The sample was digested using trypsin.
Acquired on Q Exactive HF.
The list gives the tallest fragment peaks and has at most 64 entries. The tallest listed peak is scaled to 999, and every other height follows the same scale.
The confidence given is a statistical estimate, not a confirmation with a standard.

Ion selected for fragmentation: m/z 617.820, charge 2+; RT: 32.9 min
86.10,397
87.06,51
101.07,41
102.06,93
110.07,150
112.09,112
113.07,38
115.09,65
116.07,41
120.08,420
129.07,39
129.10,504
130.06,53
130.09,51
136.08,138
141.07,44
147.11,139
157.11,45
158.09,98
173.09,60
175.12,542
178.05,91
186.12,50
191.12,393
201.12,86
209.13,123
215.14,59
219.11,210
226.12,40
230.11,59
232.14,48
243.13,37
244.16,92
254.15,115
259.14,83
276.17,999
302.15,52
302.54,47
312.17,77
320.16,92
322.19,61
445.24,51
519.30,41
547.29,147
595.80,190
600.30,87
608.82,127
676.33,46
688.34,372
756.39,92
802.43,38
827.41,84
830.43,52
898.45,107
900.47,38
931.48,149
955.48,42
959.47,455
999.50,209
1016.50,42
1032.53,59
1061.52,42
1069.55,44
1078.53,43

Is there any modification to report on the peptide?
No, none.

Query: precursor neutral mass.
In daltons, 1233.625, from (m/z − 1.00728) × 2.

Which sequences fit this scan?
AFTARPWETR (prob. 99%)

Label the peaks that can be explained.
276.17 y2+ | 175.12 y1+ | 959.47 b8+ | 120.08 Imm-F | 191.12 a2+ | 688.34 y5+ | 219.11 b2+ | 999.50 y8-NH3+ | 547.29 b5+ | 608.82 p-H2O++ | 112.09 Imm-R-NH3 | 898.45 y7-NH3+ | 158.09 y1-NH3+ | 102.06 Imm-E | 320.16 b3+ | 827.41 y6-NH3+ | 259.14 y2-NH3+ | 173.09 internal-TA | 830.43 b7+ | 302.15 b3-H2O+ | 157.11 y1-H2O+ | 519.30 a5+ | 802.43 a7+

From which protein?
NADH-ubiquinone oxidoreductase 75 kDa subunit, mitochondrial (Ndufs1, Q66HF1), residues 237 to 246.

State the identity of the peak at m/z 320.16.
It is b3+ at m/z 320.16: the first 3 residues (AFT), charge 1+.

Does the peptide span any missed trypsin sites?
Count: 0.

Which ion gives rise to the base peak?
The signal at m/z 276.17 corresponds to y2+, namely the last 2 residues (TR), charge 1+.